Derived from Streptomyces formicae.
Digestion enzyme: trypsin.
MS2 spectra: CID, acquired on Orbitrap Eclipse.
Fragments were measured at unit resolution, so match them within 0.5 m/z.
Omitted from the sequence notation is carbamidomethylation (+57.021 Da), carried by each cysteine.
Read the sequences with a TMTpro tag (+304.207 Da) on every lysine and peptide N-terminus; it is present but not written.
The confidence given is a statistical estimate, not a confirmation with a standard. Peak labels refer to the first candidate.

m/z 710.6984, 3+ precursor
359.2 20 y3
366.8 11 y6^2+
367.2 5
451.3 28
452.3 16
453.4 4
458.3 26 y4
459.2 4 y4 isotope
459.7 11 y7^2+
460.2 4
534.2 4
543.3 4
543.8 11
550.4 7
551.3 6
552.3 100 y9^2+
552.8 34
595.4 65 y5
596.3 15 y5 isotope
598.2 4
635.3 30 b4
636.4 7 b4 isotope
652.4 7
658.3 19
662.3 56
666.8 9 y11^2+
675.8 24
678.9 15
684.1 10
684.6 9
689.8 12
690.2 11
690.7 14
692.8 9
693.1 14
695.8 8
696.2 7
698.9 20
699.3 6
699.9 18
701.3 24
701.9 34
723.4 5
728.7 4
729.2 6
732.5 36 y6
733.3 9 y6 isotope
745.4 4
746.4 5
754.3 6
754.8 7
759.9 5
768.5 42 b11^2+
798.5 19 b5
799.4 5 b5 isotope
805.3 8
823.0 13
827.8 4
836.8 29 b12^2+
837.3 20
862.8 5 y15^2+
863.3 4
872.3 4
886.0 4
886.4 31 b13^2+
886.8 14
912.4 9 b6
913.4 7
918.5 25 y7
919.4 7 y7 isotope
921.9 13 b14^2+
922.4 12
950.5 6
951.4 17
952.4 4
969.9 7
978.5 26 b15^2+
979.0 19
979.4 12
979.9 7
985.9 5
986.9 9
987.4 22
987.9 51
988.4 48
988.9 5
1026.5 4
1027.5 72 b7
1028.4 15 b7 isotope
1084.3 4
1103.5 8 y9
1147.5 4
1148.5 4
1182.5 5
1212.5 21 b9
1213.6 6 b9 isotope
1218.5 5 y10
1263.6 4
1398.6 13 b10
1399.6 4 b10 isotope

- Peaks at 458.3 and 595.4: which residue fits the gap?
  Delta = 137.1; match: histidine (H) (residue mass 137.1).

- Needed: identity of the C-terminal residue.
  R, that is, arginine.

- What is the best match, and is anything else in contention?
  #1 TTGAYNDGQWHHVALR (near certain, 99%)

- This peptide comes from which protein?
  exo-alpha-sialidase (KY5_6912c, A0A291QJD6), residues 521 to 536.

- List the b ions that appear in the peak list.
  b4, b5, b6, b7, b9, b10, b11, b12, b13, b14 and b15.

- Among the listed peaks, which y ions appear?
  y3, y4, y5, y6, y7, y9, y10, y11 and y15.

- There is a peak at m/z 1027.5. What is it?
  Peak m/z 1027.5 -> b7: the first 7 residues (TTGAYND), charge 1+.